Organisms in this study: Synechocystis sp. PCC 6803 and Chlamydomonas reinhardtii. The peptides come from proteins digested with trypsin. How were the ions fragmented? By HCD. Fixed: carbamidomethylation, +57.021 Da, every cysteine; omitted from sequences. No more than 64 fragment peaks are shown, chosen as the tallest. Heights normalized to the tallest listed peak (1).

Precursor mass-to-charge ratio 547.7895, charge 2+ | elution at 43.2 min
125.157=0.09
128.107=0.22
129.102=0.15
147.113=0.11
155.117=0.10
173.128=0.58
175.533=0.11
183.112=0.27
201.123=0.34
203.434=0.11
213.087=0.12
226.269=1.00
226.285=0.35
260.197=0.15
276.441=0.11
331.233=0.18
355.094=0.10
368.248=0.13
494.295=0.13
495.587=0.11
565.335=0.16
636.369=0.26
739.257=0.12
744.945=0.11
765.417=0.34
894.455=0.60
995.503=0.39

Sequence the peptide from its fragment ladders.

Taking the precursor at m/z 547.7895 with its charge of 2+, we get a neutral mass of 1093.564 Da.

y series | from C-terminus | start H2O + H+ (19.018):
y1 147.113: +128.095 = K
y2 260.197: +113.084 = L/I
y3 331.233: +71.036 = A
y4 494.295: +163.062 = Y
y5 565.335: +71.040 = A
y6 636.369: +71.034 = A
y7 765.417: +129.048 = E
y8 894.455: +129.038 = E
y9 995.503: +101.048 = T
Delta (MH+ - last y): 99.07 = V

The peptide matched here is VTEEAAYAIK; its mass is calculated as 1093.566 Da. Telling L from I takes more than these masses.

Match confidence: very high, 99%
Fragment matches: 129.102 -> y(1)-18, 147.113 -> y(1), 173.128 -> a(2), 183.112 -> b(2)-18, 201.123 -> b(2), 260.197 -> y(2), 331.233 -> y(3), 494.295 -> y(4), 565.335 -> y(5), 636.369 -> y(6), 765.417 -> y(7), 894.455 -> y(8), 995.503 -> y(9)